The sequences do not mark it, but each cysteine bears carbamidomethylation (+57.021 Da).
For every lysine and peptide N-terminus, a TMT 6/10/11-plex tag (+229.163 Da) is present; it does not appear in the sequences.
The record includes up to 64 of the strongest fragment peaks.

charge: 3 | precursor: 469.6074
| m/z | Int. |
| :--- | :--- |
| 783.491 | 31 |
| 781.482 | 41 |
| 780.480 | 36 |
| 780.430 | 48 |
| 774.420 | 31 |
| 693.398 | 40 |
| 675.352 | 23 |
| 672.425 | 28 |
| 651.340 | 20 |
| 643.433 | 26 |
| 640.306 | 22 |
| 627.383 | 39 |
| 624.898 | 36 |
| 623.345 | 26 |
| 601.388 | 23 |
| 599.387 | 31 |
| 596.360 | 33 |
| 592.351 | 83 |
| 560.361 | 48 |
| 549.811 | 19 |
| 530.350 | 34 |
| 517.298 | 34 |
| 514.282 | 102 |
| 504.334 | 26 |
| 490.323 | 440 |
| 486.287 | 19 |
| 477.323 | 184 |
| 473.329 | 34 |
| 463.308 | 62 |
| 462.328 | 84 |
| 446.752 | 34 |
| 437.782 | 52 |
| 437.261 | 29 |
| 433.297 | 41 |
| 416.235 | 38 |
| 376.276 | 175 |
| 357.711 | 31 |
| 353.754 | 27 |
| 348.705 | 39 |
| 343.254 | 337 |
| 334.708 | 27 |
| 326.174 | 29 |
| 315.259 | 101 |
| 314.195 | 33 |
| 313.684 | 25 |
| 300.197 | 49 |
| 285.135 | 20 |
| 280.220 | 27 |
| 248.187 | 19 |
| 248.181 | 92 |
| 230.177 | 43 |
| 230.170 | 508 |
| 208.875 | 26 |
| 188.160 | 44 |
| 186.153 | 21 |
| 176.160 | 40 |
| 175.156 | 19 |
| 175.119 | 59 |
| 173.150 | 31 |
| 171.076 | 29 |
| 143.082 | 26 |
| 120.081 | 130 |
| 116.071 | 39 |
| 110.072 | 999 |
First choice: LFHSTDTK (0.99)
Elemental formula: C58[13C]8H105N13[15N]2O18; Bonds covered: 7 of 7; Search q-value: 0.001; Order not shown by the fragments: none
Peak identities: [(376.276, "y1"), (477.323, "y2"), (592.351, "y3"), (693.398, "y4"), (780.430, "y5"), (343.254, "b1"), (490.323, "b2"), (627.383, "b3"), (314.195, "b3²⁺"), (357.711, "b4²⁺"), (348.705, "b4-H2O²⁺"), (315.259, "a1"), (462.328, "a2"), (599.387, "a3"), (285.135, "internal FH"), (110.072, "H immonium"), (120.081, "F immonium"), (230.170, "tag ion")]

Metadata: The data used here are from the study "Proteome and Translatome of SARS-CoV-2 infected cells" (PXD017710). Sample origin: Homo sapiens. Sample details: run type: fraction series; material: cells; fraction: 8. Proteins were cut into peptides with trypsin. Measured on Q Exactive HF (HCD).